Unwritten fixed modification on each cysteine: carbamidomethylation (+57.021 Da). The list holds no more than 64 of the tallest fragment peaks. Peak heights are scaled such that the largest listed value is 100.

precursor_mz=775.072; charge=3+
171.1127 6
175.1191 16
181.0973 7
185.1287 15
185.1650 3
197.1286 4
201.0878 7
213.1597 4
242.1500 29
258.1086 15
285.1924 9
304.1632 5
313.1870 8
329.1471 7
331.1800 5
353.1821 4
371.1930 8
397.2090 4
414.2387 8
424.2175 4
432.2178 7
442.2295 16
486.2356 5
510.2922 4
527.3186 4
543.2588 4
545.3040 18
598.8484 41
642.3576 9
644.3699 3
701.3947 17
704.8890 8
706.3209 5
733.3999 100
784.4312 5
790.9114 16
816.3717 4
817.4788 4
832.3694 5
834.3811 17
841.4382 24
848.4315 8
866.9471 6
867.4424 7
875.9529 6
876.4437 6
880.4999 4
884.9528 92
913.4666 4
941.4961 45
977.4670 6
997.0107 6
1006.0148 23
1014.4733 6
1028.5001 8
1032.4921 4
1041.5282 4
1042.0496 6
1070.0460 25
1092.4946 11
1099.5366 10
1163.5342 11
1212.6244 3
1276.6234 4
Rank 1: ALGAEISTDGPDWIVRPAPTTR [99%]
Modifications: none
Calculated monoisotopic mass: 2322.1968 Da
Explained intensity: 71%
Bonds covered: 12 of 21
Source protein: 3-phosphoshikimate 1-carboxyvinyltransferase (aroA, Q0RD35)
Position in protein: 73-94
Residues the ladder does not order: A1-L2, S7-T8, P11-D12, W13-R16, A18-T21
Marked peaks: 171.1127 -> internal LG | 175.1191 -> y1 | 185.1287 -> b2 | 185.1650 -> internal IV-CO | 201.0878 -> internal AE | 213.1597 -> internal IV | 242.1500 -> b3 | 258.1086 -> internal GAE | 285.1924 -> a4 | 313.1870 -> b4 | 371.1930 -> internal LGAE | 424.2175 -> b5-H2O | 442.2295 -> b5 | 545.3040 -> y5 | 598.8484 -> y10^2+ | 704.8890 -> y12^2+ | 733.3999 -> y13^2+ | 790.9114 -> y14^2+ | 841.4382 -> b16^2+ | 875.9529 -> y16-H2O^2+ | 876.4437 -> y16-NH3^2+ | 880.4999 -> y8-NH3 | 884.9528 -> y16^2+ | 941.4961 -> y17^2+ | 997.0107 -> y18-H2O^2+ | 1006.0148 -> y18^2+ | 1041.5282 -> y19^2+ | 1070.0460 -> y20^2+

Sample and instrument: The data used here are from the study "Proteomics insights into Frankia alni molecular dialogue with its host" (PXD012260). The analysed material came from Frankia alni ACN14a. Sample details: strain: ACN14a. enzyme=trypsin. Recorded on Q Exactive.